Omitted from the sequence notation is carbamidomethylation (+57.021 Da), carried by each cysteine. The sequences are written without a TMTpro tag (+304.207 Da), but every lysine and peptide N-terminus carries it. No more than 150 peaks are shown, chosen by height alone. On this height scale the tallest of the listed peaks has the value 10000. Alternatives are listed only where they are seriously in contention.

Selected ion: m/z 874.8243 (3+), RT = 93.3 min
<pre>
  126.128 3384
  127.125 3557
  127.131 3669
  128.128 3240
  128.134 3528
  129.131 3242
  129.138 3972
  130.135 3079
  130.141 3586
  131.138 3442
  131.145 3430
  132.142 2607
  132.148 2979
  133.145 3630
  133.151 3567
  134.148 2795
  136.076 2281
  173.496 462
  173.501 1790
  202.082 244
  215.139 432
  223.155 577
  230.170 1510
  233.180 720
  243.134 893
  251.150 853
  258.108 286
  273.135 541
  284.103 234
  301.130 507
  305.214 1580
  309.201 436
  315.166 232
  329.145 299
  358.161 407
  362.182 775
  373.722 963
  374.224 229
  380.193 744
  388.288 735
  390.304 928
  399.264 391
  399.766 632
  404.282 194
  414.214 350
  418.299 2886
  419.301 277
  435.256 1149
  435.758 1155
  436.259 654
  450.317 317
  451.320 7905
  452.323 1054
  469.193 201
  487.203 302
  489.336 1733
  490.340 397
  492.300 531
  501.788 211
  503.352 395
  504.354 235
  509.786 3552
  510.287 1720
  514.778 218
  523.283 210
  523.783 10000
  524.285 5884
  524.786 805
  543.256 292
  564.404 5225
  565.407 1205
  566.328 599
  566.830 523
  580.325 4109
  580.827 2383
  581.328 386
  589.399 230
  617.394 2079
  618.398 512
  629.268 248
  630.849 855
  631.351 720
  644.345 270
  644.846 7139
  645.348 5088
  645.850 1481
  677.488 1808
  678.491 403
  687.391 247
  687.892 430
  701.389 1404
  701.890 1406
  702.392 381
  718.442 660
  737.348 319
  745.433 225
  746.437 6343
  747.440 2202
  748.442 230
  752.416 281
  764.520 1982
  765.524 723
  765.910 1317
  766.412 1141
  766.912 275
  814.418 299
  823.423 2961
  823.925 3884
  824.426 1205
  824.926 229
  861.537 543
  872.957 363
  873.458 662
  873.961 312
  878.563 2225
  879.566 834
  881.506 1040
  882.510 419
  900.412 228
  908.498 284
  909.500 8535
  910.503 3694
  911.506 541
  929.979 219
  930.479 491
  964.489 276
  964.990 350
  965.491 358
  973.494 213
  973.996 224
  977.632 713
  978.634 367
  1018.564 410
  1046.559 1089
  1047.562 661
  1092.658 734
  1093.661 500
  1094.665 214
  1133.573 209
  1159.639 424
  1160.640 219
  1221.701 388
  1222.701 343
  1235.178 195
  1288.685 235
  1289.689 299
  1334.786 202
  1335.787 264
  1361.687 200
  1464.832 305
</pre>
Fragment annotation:
* 451.32 = y1
* 564.40 = y2
* 677.49 = y3
* 764.52 = y4
* 878.56 = y5
* 977.63 = y6
* 1092.66 = y7
* 1221.70 = y8
* 1334.79 = y9
* 418.30 = b1
* 489.34 = b2
* 617.39 = b3
* 746.44 = b4
* 909.50 = b5
* 1046.56 = b6
* 523.78 = b6++
* 1159.64 = b7
* 580.33 = b7++
* 1288.69 = b8
* 644.85 = b8++
* 701.39 = b9++
* 765.91 = b10++
* 823.42 = b11++
* 872.96 = b12++
* 929.98 = b13++
* 973.49 = b14++
* 861.54 = y5-NH3
* 514.78 = b6-H2O++
* 814.42 = b11-H2O++
* 964.49 = b14-H2O++
* 390.30 = a1
* 589.40 = a3
* 718.44 = a4
* 881.51 = a5
* 1018.56 = a6
* 202.08 = internal NS
* 215.14 = internal LE-CO
* 223.16 = internal HL-CO
* 243.13 = internal LE
* 251.15 = internal HL
* 258.11 = internal QE
* 273.14 = internal YH-CO
* 301.13 = internal YH
* 315.17 = internal NSL
* 329.15 = internal AQE
* 358.16 = internal LED
* 362.18 = internal HLE-H2O
* 380.19 = internal HLE
* 414.21 = internal YHL
* 487.20 = internal ELED
* 543.26 = internal EYHL
* 136.08 = Y immonium
* 305.21 = intact tag
* 126.13 = reporter
* 127.13 = reporter
* 127.13 = reporter
* 128.13 = reporter
* 128.13 = reporter
* 129.13 = reporter
* 129.14 = reporter
* 130.14 = reporter
* 130.14 = reporter
* 131.14 = reporter
* 131.15 = reporter
* 132.14 = reporter
* 132.15 = reporter
* 133.15 = reporter
* 133.15 = reporter
* 134.15 = reporter
* 419.30 = b1 M+1
* 452.32 = y1 M+1
* 490.34 = b2 M+1
* 524.29 = b6++ M+1
* 524.79 = b6++ M+2
* 565.41 = y2 M+1
* 580.83 = b7++ M+1
* 581.33 = b7++ M+2
* 618.40 = b3 M+1
* 645.35 = b8++ M+1
* 645.85 = b8++ M+2
* 678.49 = y3 M+1
* 701.89 = b9++ M+1
* 702.39 = b9++ M+2
* 747.44 = b4 M+1
* 748.44 = b4 M+2
* 765.52 = y4 M+1
* 766.41 = b10++ M+1
* 766.91 = b10++ M+2
* 823.93 = b11++ M+1
* 824.43 = b11++ M+2
* 824.93 = b11++ M+3
* 873.46 = b12++ M+1
* 873.96 = b12++ M+2
* 879.57 = y5 M+1
* 882.51 = a5 M+1
* 910.50 = b5 M+1
* 911.51 = b5 M+2
* 964.99 = b14-H2O++ M+1
* 965.49 = b14-H2O++ M+2
* 974.00 = b14++ M+1
* 978.63 = y6 M+1
* 1047.56 = b6 M+1
* 1093.66 = y7 M+1
* 1094.67 = y7 M+2
* 1160.64 = b7 M+1
* 1222.70 = y8 M+1
* 1289.69 = b8 M+1
* 1335.79 = y9 M+1
Call: IAQEYHLELEDVNSLLK
How sure: 0.99
Molecular formula: C106[13C]14H194N24[15N]4O36
Theoretical neutral mass: 2621.4562 Da
Precursor error: -1.9 ppm
Share of listed intensity explained: 88%
Cleavages seen: 16 of 16
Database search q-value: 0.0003
From protein: NADH dehydrogenase [ubiquinone] 1 alpha subcomplex assembly factor 4 (Ndufaf4, Q9NQR8)
Location: 137-153
Taxon: Rattus norvegicus
Neutral mass: 2621.451 Da

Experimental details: The sample under study is from Rattus norvegicus. The sample: material: whole brain. The peptides come from proteins digested with trypsin. Measured on Orbitrap Fusion (HCD).